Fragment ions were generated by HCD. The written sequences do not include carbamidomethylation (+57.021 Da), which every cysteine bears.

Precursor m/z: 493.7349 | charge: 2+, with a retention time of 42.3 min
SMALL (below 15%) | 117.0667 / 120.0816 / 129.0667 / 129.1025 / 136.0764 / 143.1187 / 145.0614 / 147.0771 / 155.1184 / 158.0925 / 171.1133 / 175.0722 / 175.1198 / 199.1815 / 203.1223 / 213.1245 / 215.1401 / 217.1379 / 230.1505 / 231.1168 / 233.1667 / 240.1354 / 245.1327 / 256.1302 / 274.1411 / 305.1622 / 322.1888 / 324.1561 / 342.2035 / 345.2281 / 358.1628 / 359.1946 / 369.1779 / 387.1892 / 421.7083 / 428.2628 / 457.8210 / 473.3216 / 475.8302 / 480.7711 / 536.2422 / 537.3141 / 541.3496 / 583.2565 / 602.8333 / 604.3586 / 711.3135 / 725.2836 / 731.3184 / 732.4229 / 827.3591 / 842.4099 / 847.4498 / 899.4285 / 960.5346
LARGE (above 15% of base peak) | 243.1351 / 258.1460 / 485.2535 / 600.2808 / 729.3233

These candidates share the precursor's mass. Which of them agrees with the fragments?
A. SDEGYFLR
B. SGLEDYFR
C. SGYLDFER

Answer: B

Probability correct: 0.99
Fragment ions:
729.3233	y5
600.2808	y4
485.2535	y3
258.1460	b3
243.1351	int. LE
175.1198	y1
842.4099	y6
711.3135	y5-H2O
215.1401	int. LE-CO
322.1888	y2
145.0614	b2
143.1187	int. GL-CO
899.4285	y7
240.1354	b3-H2O
120.0816	Imm-F
387.1892	b4
117.0667	a2
171.1133	int. GL
136.0764	Imm-Y
421.7083	y6++
358.1628	int. LED
369.1779	b4-H2O
359.1946	a4
583.2565	y4-NH3
305.1622	y2-NH3
230.1505	a3
158.0925	y1-NH3